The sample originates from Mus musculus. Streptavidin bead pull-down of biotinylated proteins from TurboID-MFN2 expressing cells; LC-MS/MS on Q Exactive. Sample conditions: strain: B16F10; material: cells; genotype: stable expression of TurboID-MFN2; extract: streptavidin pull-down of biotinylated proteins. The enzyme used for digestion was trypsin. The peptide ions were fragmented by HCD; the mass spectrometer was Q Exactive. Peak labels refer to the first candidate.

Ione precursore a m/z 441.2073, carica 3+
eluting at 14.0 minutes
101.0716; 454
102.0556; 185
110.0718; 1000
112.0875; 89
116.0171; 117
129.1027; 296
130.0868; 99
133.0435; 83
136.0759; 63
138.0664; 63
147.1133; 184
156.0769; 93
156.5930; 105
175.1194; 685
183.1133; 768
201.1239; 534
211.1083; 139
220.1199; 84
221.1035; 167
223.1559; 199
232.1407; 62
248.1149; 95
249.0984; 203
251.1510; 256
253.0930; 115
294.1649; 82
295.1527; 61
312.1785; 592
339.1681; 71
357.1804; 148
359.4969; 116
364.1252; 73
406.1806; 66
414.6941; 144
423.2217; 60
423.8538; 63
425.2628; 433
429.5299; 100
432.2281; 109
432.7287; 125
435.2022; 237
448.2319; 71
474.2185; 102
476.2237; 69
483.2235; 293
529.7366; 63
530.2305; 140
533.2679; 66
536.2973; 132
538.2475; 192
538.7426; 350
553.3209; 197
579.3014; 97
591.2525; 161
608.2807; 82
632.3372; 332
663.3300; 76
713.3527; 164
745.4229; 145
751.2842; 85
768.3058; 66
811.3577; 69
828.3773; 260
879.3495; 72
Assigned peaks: y1 +R 175.1194, y2 +H 312.1785, y2^2 156.5930, y3 +L 425.2628, y4 +Q 553.3209, y5 +C(+57.02) 713.3527, y6 +N(+0.98) 828.3773, y6^2 414.6941, y7^2 +H 483.2235, b3 +EVQ 357.1804, y2-NH3 295.1527, y4-NH3 536.2973, y6-NH3 811.3577, y6-NH3^2 406.1806, y8-NH3^2 538.7426, b2-H2O 211.1083, b3-H2O 339.1681, b4-H2O 476.2237, b5-H2O 591.2525, b6-H2O 751.2842, b7-H2O 879.3495, a1 102.0556, a2 201.1239, p-H2O^3 435.2022, int. LH-CO 223.1559, int. LH 251.1510, int. HN(+0.98) 253.0930, Imm-Q 101.0716, Imm-H 110.0718, Imm-R-NH3 112.0875, Imm-C(cam) 133.0435
Peptide call: EVQHN(+0.98)C(+57.02)QLHR (0.99)
Mods: deamidation on N5 and carbamidomethylation on C6
Molecular formula: C53H84N20O18S
Intensity explained: 63%
Backbone bonds with an ion: 7 of 9
From protein: PTB domain-containing engulfment adapter protein 1 (Gulp1, Q8K2A1)
Protein positions: 88-97
Organism: Mus musculus